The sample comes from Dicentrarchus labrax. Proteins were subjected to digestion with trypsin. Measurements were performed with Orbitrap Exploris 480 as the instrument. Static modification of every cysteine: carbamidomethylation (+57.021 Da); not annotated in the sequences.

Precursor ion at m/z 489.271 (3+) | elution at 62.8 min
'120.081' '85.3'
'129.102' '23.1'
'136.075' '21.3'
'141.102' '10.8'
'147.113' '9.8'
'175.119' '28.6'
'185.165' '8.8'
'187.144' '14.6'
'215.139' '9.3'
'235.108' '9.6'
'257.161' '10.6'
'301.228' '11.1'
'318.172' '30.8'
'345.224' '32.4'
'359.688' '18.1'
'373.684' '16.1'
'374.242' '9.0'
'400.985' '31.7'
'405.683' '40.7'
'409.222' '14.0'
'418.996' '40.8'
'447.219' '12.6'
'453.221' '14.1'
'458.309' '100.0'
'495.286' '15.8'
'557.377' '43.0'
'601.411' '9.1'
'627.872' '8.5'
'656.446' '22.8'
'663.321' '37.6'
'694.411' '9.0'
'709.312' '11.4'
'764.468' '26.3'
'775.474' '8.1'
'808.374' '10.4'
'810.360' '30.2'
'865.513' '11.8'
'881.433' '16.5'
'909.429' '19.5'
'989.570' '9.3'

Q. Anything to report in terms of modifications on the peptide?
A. Yes. What should be reported: oxidation on M6.

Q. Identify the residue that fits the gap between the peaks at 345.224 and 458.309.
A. The observed gap, 113.085, agrees with the residue mass of leucine or isoleucine (L/I), 113.084.

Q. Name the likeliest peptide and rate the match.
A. FDRPFM[+15.9949]VVIAVR 0.99

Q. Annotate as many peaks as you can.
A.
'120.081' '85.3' immonium F
'129.102' '23.1' none
'136.075' '21.3' none
'141.102' '10.8' none
'147.113' '9.8' none
'175.119' '28.6' y1+
'185.165' '8.8' none
'187.144' '14.6' none
'215.139' '9.3' none
'235.108' '9.6' a2+
'257.161' '10.6' y2-NH3+
'301.228' '11.1' none
'318.172' '30.8' none
'345.224' '32.4' y3+
'359.688' '18.1' none
'373.684' '16.1' none
'374.242' '9.0' none
'400.985' '31.7' none
'405.683' '40.7' b6++
'409.222' '14.0' none
'418.996' '40.8' none
'447.219' '12.6' none
'453.221' '14.1' none
'458.309' '100.0' y4+
'495.286' '15.8' none
'557.377' '43.0' y5+
'601.411' '9.1' none
'627.872' '8.5' none
'656.446' '22.8' y6+
'663.321' '37.6' b5+
'694.411' '9.0' none
'709.312' '11.4' none
'764.468' '26.3' none
'775.474' '8.1' none
'808.374' '10.4' none
'810.360' '30.2' b6+
'865.513' '11.8' none
'881.433' '16.5' a7+
'909.429' '19.5' b7+
'989.570' '9.3' none

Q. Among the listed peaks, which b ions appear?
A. b5, b6 and b7.